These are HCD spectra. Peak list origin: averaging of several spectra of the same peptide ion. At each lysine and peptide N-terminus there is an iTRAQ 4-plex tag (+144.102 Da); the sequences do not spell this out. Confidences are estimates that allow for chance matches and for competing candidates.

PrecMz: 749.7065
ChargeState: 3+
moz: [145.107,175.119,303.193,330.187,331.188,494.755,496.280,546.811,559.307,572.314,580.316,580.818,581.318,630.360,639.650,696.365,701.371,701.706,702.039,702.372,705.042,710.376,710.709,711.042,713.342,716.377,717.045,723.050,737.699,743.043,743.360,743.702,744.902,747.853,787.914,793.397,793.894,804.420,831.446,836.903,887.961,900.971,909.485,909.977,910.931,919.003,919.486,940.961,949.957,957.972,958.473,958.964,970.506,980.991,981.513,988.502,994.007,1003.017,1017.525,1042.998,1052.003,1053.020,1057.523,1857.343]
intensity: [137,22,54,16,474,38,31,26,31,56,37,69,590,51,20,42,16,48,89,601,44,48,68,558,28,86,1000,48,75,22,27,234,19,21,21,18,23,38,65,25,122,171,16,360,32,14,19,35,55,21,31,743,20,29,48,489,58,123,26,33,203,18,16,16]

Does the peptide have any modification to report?
Yes. What should be reported: phosphorylation on S8.

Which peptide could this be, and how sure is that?
1) WPFSGKTS[Phospho]PSSSPASLSR | almost certain

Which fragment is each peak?
145.107 [intact tag], 175.119 [y1], 303.193 [a1], 331.188 [b1], 494.755 [y10++], 496.280 [b6++], 546.811 [b7++], 581.318 [b8-H3PO4++], 630.360 [y6], 639.650 [y17+++], 713.342 [b10-H2O++], 717.045 [prec-H3PO4+++], 743.702 [prec-H2O+++], 787.914 [y15-H3PO4++], 804.420 [y8], 836.903 [y15++], 887.961 [b15-H3PO4++], 909.977 [y17-H3PO4++], 949.957 [y17-H2O++], 958.964 [y17++], 988.502 [y10], 1057.523 [y11-H3PO4]